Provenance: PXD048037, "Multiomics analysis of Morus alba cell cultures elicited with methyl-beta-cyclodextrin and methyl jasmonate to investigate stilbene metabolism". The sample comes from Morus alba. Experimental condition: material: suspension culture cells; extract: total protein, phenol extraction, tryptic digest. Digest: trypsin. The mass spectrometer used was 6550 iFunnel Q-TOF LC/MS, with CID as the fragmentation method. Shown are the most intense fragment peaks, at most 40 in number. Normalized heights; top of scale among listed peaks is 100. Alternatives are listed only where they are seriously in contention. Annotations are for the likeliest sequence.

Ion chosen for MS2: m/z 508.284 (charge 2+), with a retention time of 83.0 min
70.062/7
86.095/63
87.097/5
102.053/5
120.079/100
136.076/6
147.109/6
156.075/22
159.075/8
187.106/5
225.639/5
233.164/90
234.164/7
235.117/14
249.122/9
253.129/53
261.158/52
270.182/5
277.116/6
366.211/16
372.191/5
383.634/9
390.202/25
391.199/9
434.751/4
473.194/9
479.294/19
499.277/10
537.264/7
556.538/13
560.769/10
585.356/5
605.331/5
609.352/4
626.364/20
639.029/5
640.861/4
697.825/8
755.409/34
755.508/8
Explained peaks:
156.075	y1+ +H
253.129	y2+ +P
366.211	y3+ +L
479.294	y4+ +I
626.364	y5+ +F
755.409	y6+ +E
434.751	y7++ +L
261.158	b2+ +FL
390.202	b3+ +E
537.264	b4+ +F
235.117	y2-H2O+
372.191	b3-H2O+
233.164	a2+
499.277	parent-H2O++
249.122	int EF-CO
277.116	int EF
86.095	immonium L/I
120.079	immonium F
87.097	immonium L/I isotope
Call: FLEFILPH - 99%
Precursor neutral mass: 1014.553 Da
Stretches of unproven order: none